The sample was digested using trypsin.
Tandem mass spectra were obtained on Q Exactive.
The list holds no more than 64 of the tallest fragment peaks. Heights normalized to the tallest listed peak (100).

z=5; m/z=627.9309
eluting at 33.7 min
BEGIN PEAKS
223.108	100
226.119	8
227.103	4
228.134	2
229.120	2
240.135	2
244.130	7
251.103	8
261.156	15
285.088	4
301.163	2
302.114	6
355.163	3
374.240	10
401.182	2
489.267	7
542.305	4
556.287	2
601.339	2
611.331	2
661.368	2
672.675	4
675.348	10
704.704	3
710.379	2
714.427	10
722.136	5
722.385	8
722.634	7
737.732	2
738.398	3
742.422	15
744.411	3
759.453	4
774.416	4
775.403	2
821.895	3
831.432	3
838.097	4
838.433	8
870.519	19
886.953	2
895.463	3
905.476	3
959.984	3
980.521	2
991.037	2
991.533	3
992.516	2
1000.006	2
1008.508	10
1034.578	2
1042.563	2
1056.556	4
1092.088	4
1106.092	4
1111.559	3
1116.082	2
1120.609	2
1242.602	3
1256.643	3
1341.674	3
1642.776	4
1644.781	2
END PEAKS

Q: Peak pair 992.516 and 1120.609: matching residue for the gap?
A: Gap: 128.093 | Match: lysine (K) | Residue mass: 128.095

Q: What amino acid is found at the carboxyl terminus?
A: That is lysine (K).

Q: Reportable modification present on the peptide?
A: No, there is none to report.

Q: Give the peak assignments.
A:
mz,ion
223.108,a2
227.103,int PE
228.134,int LN
229.120,int DL
244.130,y2-NH3
251.103,b2
261.156,y2
301.163,int SGR
302.114,int WD
355.163,int PEQ
374.240,y3
401.182,int VWD
489.267,y4
672.675,y17+++
675.348,y5
774.416,y6
831.432,y14++
886.953,y15-NH3++
895.463,y15++
959.984,y16++
992.516,b9
1000.006,y17-NH3++
1008.508,y17++
1116.082,b20++
1120.609,b10

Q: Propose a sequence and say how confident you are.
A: SYSGRIQSLKPEQIERLGGMMVWDLNK (99%)

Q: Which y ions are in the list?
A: y2, y3, y4, y5, y6, y14, y15, y16 and y17.

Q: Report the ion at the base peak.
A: Peak at m/z 223.108, assigned a2: the first 2 residues (SY), charge 1+, minus CO.

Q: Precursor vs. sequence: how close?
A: Calculated m/z 627.9274 implies an error of +5.6 ppm.